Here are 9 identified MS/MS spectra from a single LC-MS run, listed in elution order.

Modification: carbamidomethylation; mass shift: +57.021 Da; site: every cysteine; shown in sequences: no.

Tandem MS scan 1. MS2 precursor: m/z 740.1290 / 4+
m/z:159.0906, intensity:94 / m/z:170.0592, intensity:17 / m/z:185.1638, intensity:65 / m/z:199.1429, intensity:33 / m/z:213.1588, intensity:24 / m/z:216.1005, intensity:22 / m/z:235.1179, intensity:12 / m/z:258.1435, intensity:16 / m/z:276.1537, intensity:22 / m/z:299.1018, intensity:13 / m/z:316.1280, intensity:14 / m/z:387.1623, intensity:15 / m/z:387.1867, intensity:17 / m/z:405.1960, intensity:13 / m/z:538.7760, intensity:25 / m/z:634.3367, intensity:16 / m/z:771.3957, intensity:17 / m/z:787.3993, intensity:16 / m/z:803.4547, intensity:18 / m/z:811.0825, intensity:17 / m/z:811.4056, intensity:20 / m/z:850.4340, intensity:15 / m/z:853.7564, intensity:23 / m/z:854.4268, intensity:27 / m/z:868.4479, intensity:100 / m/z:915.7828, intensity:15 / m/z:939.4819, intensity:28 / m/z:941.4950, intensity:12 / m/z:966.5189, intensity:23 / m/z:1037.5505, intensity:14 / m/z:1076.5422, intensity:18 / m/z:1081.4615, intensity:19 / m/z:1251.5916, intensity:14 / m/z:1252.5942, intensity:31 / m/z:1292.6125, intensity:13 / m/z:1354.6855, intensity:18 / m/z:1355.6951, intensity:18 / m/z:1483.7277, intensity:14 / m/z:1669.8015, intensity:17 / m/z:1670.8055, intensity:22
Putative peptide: VLWEALNDGRIDVIATDHAPHTKEEK
Estimated confidence: 90%
Close rivals: -
Peak assignments: 276.1537 = y2, 405.1960 = y3, 634.3367 = y5, 771.3957 = y6, 868.4479 = y7, 939.4819 = y8, 1076.5422 = y9, 538.7760 = y9++, 1292.6125 = y11, 853.7564 = y23+++, 915.7828 = y24+++, 213.1588 = b2, 258.1435 = y2-H2O, 387.1867 = y3-H2O, 850.4340 = y7-H2O, 185.1638 = a2, 235.1179 = int. PH, 316.1280 = int. WE, 387.1623 = int. WEA, 159.0906 = imm. W

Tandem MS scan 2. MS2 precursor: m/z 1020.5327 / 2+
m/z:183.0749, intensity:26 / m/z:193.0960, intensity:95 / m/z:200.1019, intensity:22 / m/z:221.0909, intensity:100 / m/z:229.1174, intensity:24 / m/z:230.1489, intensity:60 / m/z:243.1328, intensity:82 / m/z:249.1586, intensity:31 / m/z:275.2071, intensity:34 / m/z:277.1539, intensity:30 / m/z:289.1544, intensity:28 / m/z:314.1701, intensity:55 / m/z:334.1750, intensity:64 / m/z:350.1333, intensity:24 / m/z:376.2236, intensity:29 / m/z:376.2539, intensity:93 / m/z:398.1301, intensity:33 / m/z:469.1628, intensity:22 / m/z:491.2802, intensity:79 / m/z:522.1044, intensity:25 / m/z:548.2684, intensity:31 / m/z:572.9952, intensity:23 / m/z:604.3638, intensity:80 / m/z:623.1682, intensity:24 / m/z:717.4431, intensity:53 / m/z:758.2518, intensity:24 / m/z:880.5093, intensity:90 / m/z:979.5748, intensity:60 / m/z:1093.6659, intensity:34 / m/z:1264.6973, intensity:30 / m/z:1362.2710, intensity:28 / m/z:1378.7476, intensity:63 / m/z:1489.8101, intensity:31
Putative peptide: GYLEAQNGDIVYIIDTKK
Estimated confidence: 99%
Close rivals: -
Peak assignments: 275.2071 = y2, 376.2539 = y3, 491.2802 = y4, 604.3638 = y5, 717.4431 = y6, 880.5093 = y7, 979.5748 = y8, 1264.6973 = y11, 1378.7476 = y12, 221.0909 = b2, 334.1750 = b3, 193.0960 = a2, 200.1019 = int. AQ, 229.1174 = int. DI, 230.1489 = int. TK, 243.1328 = int. LE, 249.1586 = int. YL-CO, 277.1539 = int. YL, 314.1701 = int. LEA, 376.2236 = int. IVY

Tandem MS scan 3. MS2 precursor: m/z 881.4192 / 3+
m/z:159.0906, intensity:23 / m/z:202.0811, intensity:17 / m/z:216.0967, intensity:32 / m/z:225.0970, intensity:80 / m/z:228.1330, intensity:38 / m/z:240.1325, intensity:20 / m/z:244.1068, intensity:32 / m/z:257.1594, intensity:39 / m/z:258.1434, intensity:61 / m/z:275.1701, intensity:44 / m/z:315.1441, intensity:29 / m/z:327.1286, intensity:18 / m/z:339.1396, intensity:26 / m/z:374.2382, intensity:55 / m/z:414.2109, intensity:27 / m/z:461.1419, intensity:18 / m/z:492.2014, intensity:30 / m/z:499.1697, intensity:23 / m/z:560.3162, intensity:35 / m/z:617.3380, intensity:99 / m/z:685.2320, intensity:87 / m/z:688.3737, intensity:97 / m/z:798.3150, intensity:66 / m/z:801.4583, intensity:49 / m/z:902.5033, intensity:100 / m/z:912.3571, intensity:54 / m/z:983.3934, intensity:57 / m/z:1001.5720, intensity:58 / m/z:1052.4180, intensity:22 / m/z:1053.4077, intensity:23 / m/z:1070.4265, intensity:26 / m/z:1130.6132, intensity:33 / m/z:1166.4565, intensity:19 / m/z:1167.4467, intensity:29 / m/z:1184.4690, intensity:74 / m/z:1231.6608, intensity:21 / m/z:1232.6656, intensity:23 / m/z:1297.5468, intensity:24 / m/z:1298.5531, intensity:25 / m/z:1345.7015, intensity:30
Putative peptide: SHNCGELNASNINTEVTLAGWVQK
Estimated confidence: 99%
Close rivals: -
Peak assignments: 275.1701 = y2, 374.2382 = y3, 560.3162 = y4, 617.3380 = y5, 688.3737 = y6, 801.4583 = y7, 902.5033 = y8, 1001.5720 = y9, 1130.6132 = y10, 1231.6608 = y11, 1345.7015 = y12, 225.0970 = b2, 339.1396 = b3, 499.1697 = b4, 685.2320 = b6, 798.3150 = b7, 912.3571 = b8, 983.3934 = b9, 492.2014 = b9++, 1070.4265 = b10, 1184.4690 = b11, 1297.5468 = b12, 257.1594 = y2-H2O, 258.1434 = y2-NH3, 1052.4180 = b10-H2O, 1053.4077 = b10-NH3, 1166.4565 = b11-H2O, 1167.4467 = b11-NH3, 202.0811 = int. SN, 216.0967 = int. NT, 228.1330 = int. LN, 244.1068 = int. GW, 315.1441 = int. AGW, 414.2109 = int. WVQ, 461.1419 = int. NCGE, 159.0906 = imm. W, 1232.6656 = y11 iso1, 1298.5531 = b12 iso1

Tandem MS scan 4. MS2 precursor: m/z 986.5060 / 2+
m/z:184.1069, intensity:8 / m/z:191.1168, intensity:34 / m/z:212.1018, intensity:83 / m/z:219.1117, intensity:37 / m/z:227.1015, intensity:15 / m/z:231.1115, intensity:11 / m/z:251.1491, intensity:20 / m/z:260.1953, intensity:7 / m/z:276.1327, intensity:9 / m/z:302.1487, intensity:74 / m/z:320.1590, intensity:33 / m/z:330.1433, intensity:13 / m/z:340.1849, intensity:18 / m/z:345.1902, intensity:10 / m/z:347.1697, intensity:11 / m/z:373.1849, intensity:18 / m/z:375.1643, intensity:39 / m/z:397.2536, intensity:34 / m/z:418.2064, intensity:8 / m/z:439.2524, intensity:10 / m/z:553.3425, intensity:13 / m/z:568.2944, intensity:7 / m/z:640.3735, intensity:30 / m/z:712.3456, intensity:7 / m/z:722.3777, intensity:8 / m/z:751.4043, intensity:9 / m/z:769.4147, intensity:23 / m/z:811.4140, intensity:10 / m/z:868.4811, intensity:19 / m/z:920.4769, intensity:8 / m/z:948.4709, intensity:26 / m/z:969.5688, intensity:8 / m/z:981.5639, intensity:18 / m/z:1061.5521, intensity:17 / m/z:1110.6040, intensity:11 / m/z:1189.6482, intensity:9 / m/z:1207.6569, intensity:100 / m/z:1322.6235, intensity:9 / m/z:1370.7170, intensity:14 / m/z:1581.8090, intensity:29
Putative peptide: AFTAPNYPELVESGVHLK
Estimated confidence: 99%
Close rivals: -
Peak assignments: 260.1953 = y2, 397.2536 = y3, 553.3425 = y5, 640.3735 = y6, 769.4147 = y7, 868.4811 = y8, 981.5639 = y9, 1110.6040 = y10, 1207.6569 = y11, 1370.7170 = y12, 1581.8090 = y14, 219.1117 = b2, 320.1590 = b3, 751.4043 = y7-H2O, 1189.6482 = y11-H2O, 302.1487 = b3-H2O, 373.1849 = b4-H2O, 191.1168 = a2, 184.1069 = int. PN-CO, 212.1018 = int. PN, 227.1015 = int. PE, 251.1491 = int. HL, 340.1849 = int. PEL, 375.1643 = int. PNY, 439.2524 = int. PELV, 568.2944 = int. PELVE

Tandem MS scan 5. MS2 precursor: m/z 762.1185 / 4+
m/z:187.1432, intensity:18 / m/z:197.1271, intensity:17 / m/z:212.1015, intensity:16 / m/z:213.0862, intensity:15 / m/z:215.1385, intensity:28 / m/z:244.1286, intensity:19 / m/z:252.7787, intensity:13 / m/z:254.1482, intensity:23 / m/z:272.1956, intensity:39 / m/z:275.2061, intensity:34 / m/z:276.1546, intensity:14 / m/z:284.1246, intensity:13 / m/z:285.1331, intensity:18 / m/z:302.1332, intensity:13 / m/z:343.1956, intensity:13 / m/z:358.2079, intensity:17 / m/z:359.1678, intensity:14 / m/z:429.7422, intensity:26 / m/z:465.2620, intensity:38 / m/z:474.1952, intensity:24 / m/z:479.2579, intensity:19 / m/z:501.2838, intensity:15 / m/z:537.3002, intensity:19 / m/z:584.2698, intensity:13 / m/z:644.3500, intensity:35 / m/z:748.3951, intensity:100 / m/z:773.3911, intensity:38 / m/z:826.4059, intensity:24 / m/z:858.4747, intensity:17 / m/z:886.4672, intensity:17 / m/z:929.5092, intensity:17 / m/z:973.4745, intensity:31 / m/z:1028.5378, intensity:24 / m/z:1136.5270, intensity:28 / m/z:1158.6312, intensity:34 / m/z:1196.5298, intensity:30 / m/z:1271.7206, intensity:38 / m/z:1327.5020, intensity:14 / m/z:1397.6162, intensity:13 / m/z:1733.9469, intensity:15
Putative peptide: FKRPDELAAETIQFM[Oxidation]M[Oxidation]DELPNFDKK
Estimated confidence: 90%
Close rivals: -
Peak assignments: 275.2061 = y2, 537.3002 = y4, 748.3951 = y6, 644.3500 = b5, 773.3911 = b6, 886.4672 = b7, 479.2579 = b8++, 1028.5378 = b9, 858.4747 = a7, 284.1246 = int. AET-H2O, 302.1332 = int. AET, 343.1956 = int. TIQ, 359.1678 = int. PNF, 474.1952 = int. PNFD

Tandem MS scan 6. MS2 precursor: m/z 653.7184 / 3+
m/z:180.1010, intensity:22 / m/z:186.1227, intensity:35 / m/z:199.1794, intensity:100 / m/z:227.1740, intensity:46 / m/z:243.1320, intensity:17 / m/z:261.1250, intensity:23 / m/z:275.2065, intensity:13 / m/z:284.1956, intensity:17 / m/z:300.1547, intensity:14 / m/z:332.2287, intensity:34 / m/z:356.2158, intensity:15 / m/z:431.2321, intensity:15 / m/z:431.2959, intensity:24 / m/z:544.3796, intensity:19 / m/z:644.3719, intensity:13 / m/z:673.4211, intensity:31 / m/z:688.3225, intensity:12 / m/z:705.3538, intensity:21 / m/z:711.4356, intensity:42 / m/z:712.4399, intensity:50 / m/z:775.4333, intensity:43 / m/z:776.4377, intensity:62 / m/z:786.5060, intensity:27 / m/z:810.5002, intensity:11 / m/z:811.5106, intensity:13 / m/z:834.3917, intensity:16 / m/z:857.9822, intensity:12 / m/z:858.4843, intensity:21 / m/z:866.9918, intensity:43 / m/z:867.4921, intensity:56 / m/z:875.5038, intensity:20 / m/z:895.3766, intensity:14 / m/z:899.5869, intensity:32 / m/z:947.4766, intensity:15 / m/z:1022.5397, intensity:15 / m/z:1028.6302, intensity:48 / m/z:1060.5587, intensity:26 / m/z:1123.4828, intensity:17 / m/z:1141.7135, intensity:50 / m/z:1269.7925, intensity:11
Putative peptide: LLSDFNKLELIELVGKK
Estimated confidence: 99%
Close rivals: -
Peak assignments: 275.2065 = y2, 332.2287 = y3, 431.2959 = y4, 544.3796 = y5, 673.4211 = y6, 786.5060 = y7, 899.5869 = y8, 1028.6302 = y9, 1141.7135 = y10, 866.9918 = y15++, 227.1740 = b2, 1060.5587 = b9, 857.9822 = y15-H2O++, 858.4843 = y15-NH3++, 199.1794 = a2, 186.1227 = int. GK, 243.1320 = int. LE, 356.2158 = int. LEL, 867.4921 = y15++ iso1

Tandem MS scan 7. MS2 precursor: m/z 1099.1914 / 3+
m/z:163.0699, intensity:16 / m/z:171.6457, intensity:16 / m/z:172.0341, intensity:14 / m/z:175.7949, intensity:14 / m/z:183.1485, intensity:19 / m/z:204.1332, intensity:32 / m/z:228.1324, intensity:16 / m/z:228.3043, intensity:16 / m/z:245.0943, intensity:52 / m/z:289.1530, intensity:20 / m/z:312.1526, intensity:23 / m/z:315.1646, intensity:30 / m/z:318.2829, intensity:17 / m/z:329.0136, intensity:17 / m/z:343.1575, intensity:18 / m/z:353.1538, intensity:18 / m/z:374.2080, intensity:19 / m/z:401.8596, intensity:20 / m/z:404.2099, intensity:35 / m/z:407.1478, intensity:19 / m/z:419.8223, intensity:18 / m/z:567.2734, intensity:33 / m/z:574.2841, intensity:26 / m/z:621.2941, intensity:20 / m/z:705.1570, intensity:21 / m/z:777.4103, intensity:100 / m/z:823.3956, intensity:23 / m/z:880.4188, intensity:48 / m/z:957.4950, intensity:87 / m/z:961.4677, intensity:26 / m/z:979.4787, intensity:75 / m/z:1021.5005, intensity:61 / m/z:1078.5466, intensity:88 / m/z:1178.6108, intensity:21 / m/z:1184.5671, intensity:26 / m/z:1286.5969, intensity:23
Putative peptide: EILHNTDGVVVQDNLDTFTYPM[Oxidation]PLYAEGK
Estimated confidence: 90%
Close rivals: -
Peak assignments: 204.1332 = y2, 404.2099 = y4, 567.2734 = y5, 777.4103 = y7, 1021.5005 = y9, 1184.5671 = y10, 823.3956 = b7, 880.4188 = b8, 979.4787 = b9, 1078.5466 = b10, 315.1646 = y3-H2O, 957.4950 = y9-CH4SO, 961.4677 = b9-H2O, 228.1324 = int. VQ, 245.0943 = int. PM[Oxidation], 343.1575 = int. VQD, 353.1538 = int. HNT, 374.2080 = int. PLY, 574.2841 = int. PLYAE

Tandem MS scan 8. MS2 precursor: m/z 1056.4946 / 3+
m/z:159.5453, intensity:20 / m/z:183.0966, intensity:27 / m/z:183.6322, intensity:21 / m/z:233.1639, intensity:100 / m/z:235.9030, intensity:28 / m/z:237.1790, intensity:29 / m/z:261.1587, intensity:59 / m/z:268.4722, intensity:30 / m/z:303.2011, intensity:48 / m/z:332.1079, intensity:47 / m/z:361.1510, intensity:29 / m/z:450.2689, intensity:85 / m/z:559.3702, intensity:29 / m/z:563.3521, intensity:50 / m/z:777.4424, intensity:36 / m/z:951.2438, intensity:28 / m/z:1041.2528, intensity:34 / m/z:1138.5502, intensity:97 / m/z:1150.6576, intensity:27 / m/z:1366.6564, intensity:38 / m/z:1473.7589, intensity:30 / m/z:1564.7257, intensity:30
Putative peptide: IFSDEAYKNM[Oxidation]GITVTDDISNCDVLFGVK
Estimated confidence: 90%
Close rivals: -
Peak assignments: 303.2011 = y3, 450.2689 = y4, 563.3521 = y5, 777.4424 = y7, 1138.5502 = y10, 1366.6564 = y12, 261.1587 = b2, 1564.7257 = y14-H2O, 233.1639 = a2, 332.1079 = int. SDE

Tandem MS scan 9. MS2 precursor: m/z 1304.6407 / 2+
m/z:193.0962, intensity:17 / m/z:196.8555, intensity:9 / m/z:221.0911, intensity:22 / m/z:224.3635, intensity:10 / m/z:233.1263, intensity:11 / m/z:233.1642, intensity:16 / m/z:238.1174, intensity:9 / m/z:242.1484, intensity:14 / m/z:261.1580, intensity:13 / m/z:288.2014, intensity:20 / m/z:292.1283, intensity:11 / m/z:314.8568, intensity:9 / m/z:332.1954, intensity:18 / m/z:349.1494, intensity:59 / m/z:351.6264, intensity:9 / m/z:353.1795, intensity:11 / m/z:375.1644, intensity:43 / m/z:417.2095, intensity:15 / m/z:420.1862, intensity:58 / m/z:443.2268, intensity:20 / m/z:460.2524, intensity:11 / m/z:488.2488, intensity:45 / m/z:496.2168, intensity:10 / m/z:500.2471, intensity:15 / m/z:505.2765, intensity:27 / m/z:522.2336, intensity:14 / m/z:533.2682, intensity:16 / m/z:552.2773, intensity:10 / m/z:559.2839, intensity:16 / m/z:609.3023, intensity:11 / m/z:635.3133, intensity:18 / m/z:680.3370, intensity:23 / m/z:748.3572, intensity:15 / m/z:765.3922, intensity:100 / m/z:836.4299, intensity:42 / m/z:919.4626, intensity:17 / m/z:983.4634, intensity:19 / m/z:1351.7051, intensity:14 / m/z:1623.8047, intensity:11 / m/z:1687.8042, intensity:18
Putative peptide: GYQALFLQGGASTAFLM[Oxidation]APYNLMK
Estimated confidence: 90%
Close rivals: -
Peak assignments: 505.2765 = y4, 765.3922 = y6, 836.4299 = y7, 983.4634 = y8, 1687.8042 = y16, 221.0911 = b2, 349.1494 = b3, 420.1862 = b4, 533.2682 = b5, 680.3370 = b6, 488.2488 = y4-NH3, 919.4626 = y8-CH4SO, 1351.7051 = y12-CH4SO, 1623.8047 = y16-CH4SO, 193.0962 = a2, 233.1642 = int. LF-CO, 242.1484 = int. LQ, 261.1580 = int. LF, 292.1283 = int. YQ, 332.1954 = int. ALF, 375.1644 = int. PYN, 460.2524 = int. QALF, 522.2336 = int. YNLM

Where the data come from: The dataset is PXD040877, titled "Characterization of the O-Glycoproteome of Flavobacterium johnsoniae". Taxonomy: Flavobacterium johnsoniae UW101. The proteins were cleaved with trypsin. Acquisition instrument: Orbitrap Fusion Lumos.